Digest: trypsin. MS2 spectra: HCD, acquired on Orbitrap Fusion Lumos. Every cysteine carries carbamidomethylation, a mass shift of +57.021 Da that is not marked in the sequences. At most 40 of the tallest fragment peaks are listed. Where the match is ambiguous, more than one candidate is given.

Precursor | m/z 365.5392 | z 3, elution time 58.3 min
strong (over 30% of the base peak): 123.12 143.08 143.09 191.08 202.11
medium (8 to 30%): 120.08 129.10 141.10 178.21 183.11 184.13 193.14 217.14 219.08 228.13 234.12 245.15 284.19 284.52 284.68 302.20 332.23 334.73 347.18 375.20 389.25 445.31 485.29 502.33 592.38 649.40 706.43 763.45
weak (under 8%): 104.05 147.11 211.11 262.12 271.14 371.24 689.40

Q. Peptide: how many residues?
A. Its length is 8 residues.

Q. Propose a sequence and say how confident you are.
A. SMLNFLK[+114.0429]K (confident)

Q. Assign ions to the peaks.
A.
| m/z | ion |
|---|---|
| 104.05 | Imm-M |
| 120.08 | Imm-F |
| 129.10 | y1-H2O+ |
| 147.11 | y1+ |
| 191.08 | a2+ |
| 219.08 | b2+ |
| 371.24 | y2-H2O+ |
| 375.20 | int LNF |
| 389.25 | y2+ |
| 502.33 | y3+ |
| 649.40 | y4+ |
| 763.45 | y5+ |

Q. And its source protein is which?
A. E3 ubiquitin-protein ligase HUWE1 (HUWE1, Q7Z6Z7), residues 510 to 517.

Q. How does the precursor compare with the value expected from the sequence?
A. Calculation gives m/z 365.5391, hence an error of +0.3 ppm.

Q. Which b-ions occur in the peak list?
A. b2.